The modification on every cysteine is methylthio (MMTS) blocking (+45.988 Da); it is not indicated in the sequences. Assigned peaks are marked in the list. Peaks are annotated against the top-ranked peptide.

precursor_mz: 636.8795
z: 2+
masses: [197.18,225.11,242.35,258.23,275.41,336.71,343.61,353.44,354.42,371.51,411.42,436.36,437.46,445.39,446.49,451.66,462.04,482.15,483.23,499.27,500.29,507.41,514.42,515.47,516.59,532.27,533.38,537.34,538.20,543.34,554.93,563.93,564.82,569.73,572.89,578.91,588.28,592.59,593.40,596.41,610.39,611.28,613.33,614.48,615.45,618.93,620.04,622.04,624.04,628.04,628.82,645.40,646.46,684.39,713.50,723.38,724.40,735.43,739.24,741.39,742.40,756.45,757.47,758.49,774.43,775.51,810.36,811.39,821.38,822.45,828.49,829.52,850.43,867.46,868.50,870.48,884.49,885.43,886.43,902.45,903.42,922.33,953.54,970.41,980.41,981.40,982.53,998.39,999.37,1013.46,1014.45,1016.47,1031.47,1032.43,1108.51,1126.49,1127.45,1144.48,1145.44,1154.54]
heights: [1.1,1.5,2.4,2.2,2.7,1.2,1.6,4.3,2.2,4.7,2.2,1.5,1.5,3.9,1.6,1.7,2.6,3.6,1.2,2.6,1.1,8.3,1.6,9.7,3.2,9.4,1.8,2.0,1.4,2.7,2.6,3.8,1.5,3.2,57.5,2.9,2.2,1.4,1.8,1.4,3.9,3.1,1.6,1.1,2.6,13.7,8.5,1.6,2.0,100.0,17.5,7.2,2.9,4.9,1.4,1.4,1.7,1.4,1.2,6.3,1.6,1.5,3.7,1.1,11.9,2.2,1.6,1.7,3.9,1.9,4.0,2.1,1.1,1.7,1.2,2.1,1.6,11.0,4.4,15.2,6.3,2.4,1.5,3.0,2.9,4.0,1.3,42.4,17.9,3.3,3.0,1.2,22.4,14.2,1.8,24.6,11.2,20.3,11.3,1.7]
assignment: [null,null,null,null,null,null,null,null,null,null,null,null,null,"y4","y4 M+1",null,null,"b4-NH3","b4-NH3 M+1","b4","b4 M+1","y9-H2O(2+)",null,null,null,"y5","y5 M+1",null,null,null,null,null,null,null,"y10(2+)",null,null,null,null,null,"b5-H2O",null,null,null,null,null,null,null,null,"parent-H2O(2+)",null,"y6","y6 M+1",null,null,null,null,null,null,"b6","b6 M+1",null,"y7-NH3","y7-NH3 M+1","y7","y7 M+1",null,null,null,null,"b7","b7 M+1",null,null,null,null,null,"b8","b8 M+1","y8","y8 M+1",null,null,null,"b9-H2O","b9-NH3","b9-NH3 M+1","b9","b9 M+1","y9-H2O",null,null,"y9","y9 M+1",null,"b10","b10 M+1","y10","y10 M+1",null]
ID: KLEQELSGLKK [secure]
Mods: none
Theoretical neutral mass: 1271.7449 Da
Intensity explained: 72%
Cleavages seen: 10 of 10
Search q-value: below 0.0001
From protein: Myosin heavy chain, muscle (BEMITA_LOCUS1370, A0A9P0A0Z4)
Organism: Bemisia tabaci
Precursor neutral mass: 1271.744 Da
Order taken from the database: none

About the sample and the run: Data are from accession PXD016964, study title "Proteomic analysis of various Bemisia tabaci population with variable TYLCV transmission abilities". The sample originates from Bemisia tabaci. Recorded for this sample: material: whole adult insects; medium: cotton seedlings. Cleaved with trypsin. Instrument used: LTQ Orbitrap Velos. Fragment masses are of low resolution, good to about 0.5 m/z.